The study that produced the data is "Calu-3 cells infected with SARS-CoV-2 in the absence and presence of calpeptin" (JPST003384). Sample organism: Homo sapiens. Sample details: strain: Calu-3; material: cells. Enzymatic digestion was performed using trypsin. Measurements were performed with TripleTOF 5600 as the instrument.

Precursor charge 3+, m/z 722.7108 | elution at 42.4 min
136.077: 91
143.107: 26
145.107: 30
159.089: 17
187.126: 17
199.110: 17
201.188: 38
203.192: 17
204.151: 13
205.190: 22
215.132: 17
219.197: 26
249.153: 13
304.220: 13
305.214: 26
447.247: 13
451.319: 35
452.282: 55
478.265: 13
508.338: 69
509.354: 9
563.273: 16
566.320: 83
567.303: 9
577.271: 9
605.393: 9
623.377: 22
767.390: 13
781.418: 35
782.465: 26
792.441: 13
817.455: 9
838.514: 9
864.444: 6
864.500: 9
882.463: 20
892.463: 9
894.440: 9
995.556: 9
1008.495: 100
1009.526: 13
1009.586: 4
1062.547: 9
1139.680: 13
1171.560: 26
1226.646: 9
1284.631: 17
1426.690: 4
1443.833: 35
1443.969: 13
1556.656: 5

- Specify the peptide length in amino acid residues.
  The peptide is 14 residues long.

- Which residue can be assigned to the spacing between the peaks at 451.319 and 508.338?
  The difference is 57.019, which corresponds to glycine (G), residue mass 57.021.

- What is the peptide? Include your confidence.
  (+304.21)-FNPETDYLTGTDGK(+304.21) 0.99

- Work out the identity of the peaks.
  imm. Y = 136.077; tag ion = 305.214; y1 = 451.319; b1 = 452.282; y2 = 508.338; b2 = 566.320; y3 = 623.377; y7 = 995.556; b6 = 1008.495; b7 = 1171.560; b8 = 1284.631

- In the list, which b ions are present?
  b1, b2, b6, b7 and b8.

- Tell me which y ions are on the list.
  y1, y2, y3 and y7.

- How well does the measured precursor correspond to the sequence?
  Against the calculated m/z of 722.7107, the error is +0.2 ppm.